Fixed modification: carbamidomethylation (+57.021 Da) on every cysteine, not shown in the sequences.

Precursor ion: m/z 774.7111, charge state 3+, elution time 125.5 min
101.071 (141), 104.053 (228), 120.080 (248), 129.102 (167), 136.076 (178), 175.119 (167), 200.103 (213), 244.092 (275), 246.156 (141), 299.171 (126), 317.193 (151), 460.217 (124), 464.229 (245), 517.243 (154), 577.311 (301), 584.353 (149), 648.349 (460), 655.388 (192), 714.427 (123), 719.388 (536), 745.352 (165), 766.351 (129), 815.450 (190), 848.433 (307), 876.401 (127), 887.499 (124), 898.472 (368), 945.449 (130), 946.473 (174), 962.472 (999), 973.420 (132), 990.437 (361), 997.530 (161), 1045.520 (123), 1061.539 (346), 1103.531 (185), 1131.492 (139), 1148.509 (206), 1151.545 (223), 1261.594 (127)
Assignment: GTPGFSGADLMNLVNEAALM[Oxidation]AAR
Certainty: near certain
PTMs: oxidation on M20
Elemental formula: C98H160N28O33S2
Calculated mass: 2321.1144 Da
Error: -1.3 ppm
Explained intensity: 65%
Cleavages seen: 12 of 22
Measured neutral mass: 2321.111 Da
Fragment ions: y(1) = 175.119, y(2) = 246.156, y(3) = 317.193, y(4) = 464.229, y(5) = 577.311, y(6) = 648.349, y(7) = 719.388, y(8) = 848.433, y(9) = 962.472, y(10) = 1061.539, b(5) = 460.217, b(12) = 1148.509, b(13) = 1261.594, y(6)-CH4SO = 584.353, y(7)-CH4SO = 655.388, y(9)-CH4SO = 898.472, y(9)-NH3 = 945.449, int(NE) = 244.092, int(PGFSGA) = 517.243, immonium M = 104.053, immonium F = 120.080

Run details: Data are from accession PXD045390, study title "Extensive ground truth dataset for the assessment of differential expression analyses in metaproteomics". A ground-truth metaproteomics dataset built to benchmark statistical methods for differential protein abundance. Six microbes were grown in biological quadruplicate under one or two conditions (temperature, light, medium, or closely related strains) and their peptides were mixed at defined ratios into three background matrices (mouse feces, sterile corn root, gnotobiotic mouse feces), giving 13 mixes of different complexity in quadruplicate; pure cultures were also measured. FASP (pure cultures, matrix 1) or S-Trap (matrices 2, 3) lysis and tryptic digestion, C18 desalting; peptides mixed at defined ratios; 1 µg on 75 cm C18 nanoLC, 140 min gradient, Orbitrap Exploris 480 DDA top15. Digestion protease: trypsin. Data were collected with HCD fragmentation on Orbitrap Exploris 480.